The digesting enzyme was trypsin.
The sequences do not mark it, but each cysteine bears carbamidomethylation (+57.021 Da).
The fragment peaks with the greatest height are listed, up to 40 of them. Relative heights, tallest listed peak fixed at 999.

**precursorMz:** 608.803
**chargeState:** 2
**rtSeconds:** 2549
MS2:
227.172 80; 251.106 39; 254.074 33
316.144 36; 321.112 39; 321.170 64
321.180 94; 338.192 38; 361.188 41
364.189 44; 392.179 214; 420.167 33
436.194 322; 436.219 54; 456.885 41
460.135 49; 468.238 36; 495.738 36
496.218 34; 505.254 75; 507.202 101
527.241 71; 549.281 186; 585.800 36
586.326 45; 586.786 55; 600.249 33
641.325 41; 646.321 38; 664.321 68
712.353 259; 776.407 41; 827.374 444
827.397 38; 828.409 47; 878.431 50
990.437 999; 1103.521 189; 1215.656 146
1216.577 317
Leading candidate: ILYDYLDSSK (prob. 0.99)
Modifications: none
Chemical formula: C56H85N11O19
Calculated mass: 1215.6023 Da
Explained intensity: 57%
Backbone bonds with an ion: 6 of 9
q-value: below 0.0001
Fragment assignments: 990.437 -> y8 | 827.374 -> y7 | 712.353 -> y6 | 392.179 -> internal LYD | 1103.521 -> y9 | 549.281 -> y5 | 507.202 -> internal DYLD | 321.180 -> y3 | 227.172 -> b2 | 878.431 -> b7-H2O